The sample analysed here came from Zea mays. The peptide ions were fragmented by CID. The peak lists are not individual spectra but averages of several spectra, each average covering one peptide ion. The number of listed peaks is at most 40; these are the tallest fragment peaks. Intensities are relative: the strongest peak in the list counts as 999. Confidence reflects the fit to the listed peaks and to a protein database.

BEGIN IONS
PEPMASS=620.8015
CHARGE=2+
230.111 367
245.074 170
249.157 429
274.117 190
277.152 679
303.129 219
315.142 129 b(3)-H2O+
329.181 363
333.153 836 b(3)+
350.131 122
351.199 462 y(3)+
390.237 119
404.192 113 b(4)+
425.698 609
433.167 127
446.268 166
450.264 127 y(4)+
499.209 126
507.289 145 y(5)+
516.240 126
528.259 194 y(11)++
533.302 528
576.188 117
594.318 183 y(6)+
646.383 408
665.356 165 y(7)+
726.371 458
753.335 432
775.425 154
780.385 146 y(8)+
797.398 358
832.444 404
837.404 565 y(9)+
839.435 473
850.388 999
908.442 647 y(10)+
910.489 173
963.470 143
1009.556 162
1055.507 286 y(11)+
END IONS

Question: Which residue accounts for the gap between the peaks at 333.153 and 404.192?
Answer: Measured gap 71.039 versus residue mass 71.037: a match to alanine (A).

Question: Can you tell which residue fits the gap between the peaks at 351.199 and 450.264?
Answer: Observed difference: 99.065. Matching residue: valine (V). Residue mass: 99.068.

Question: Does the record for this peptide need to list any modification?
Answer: None.

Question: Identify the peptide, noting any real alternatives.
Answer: NAFAGDASGVFGK
Confidence: 0.99
Could also be: none in contention

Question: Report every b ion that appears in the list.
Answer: b3 and b4.

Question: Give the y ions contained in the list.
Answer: y3, y4, y5, y6, y7, y8, y9, y10 and y11.

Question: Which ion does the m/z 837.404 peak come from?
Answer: m/z 837.404 is due to y(9)+, that is, the last 9 residues (GDASGVFGK), charge 1+.